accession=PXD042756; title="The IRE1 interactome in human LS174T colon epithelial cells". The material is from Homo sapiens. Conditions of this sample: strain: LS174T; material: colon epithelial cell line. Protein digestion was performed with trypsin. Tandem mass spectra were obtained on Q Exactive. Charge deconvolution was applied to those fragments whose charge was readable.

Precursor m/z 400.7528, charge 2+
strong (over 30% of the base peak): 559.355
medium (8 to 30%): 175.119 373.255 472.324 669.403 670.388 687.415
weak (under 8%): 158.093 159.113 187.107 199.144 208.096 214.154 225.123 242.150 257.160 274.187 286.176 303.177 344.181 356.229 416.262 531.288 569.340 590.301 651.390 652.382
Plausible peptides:
  LQSVVVR | almost certain, 99%
Monoisotopic mass: 799.4916 Da; Precursor error: -0.7 ppm; Share of listed intensity explained: 92%; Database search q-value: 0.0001; Source protein: Thyroid hormone receptor-associated protein 3 (THRAP3, Q9Y2W1); Taxon: Homo sapiens; Order not fixed by the main ion series: none
Identified fragments: 175.119 -> y1; 274.187 -> y2; 373.255 -> y3; 472.324 -> y4; 559.355 -> y5; 687.415 -> y6; 242.150 -> b2; 158.093 -> y1-NH3; 257.160 -> y2-NH3; 356.229 -> y3-NH3; 669.403 -> y6-H2O; 670.388 -> y6-NH3; 225.123 -> b2-NH3; 214.154 -> a2; 159.113 -> SV-CO internal; 187.107 -> SV internal; 199.144 -> VV internal; 286.176 -> SVV internal